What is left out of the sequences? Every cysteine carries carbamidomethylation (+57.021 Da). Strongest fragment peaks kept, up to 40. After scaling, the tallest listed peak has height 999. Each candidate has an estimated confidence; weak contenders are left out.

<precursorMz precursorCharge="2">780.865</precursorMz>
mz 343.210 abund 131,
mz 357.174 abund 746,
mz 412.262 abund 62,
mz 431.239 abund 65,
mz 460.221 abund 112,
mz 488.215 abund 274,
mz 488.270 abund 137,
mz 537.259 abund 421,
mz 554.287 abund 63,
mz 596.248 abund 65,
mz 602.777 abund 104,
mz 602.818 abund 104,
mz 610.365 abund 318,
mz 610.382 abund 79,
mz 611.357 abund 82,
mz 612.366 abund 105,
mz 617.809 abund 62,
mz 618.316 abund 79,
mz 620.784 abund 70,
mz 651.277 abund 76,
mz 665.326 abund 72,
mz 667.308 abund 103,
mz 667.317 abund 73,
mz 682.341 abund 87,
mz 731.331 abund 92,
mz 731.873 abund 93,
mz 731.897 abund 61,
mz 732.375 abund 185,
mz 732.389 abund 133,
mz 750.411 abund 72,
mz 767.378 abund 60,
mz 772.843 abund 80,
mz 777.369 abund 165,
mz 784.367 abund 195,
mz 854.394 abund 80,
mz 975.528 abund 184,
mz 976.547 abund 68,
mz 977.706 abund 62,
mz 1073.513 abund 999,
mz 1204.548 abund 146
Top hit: VEQMPQAS[Phospho]PGLAPR - 99%
Formula: C63H106N19O23PS
Monoisotopic mass: 1559.7167 Da
Share of listed intensity explained: 69%
Cleavages seen: 6 of 13
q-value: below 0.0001
Source protein: MICAL-like protein 1 (MICALL1, Q8N3F8)
Protein positions: 571-584
Stretches of unproven order: E2-Q3, P5-A7, P9-L11, A12-R14
Identified fragments:
mz 343.210 abund 131 (y3+),
mz 357.174 abund 746 (b3+),
mz 412.262 abund 62 (?),
mz 431.239 abund 65 (?),
mz 460.221 abund 112 (a4+),
mz 488.215 abund 274 (b4+),
mz 488.270 abund 137 (y10-H3PO4++),
mz 537.259 abund 421 (y10++),
mz 554.287 abund 63 (?),
mz 596.248 abund 65 (?),
mz 602.777 abund 104 (y11++),
mz 602.818 abund 104 (?),
mz 610.365 abund 318 (y6+),
mz 610.382 abund 79 (?),
mz 611.357 abund 82 (?),
mz 612.366 abund 105 (?),
mz 617.809 abund 62 (?),
mz 618.316 abund 79 (?),
mz 620.784 abund 70 (?),
mz 651.277 abund 76 (?),
mz 665.326 abund 72 (?),
mz 667.308 abund 103 (?),
mz 667.317 abund 73 (?),
mz 682.341 abund 87 (y13-H3PO4++),
mz 731.331 abund 92 (y13++),
mz 731.873 abund 93 (precursor-H3PO4++),
mz 731.897 abund 61 (?),
mz 732.375 abund 185 (?),
mz 732.389 abund 133 (?),
mz 750.411 abund 72 (y8-H3PO4+),
mz 767.378 abund 60 (?),
mz 772.843 abund 80 (?),
mz 777.369 abund 165 (y7+),
mz 784.367 abund 195 (b7+),
mz 854.394 abund 80 (?),
mz 975.528 abund 184 (y10-H3PO4+),
mz 976.547 abund 68 (?),
mz 977.706 abund 62 (?),
mz 1073.513 abund 999 (y10+),
mz 1204.548 abund 146 (y11+)

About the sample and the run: The origin of the sample is Homo sapiens. Sample conditions: strain: HEK293T; material: cell lysate; extract: TiO2 phosphopeptide enrichment. Digestion of the proteins employed trypsin.